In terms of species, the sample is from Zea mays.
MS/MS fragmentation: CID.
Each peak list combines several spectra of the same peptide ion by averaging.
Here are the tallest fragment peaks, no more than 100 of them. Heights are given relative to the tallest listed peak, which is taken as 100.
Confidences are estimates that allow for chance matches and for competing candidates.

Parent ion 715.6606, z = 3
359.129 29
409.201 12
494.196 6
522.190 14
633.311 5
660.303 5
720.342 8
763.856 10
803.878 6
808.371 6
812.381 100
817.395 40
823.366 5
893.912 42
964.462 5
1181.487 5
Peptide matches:
1. DGWYPPGHGDVFPSLNN(deam)SGK (confidence 45%)
2. DGWYPPGHGDVFPSLN(deam)NSGK (confidence 45%)
The fragments leave the site open.
Ions assigned, taking the likeliest candidate: 633.311 -> y6, 720.342 -> y7, 817.395 -> y8, 409.201 -> y8²⁺, 964.462 -> y9, 763.856 -> y15²⁺, 812.381 -> y16²⁺, 893.912 -> y17²⁺, 359.129 -> b3, 522.190 -> b4, 1181.487 -> b11, 494.196 -> a4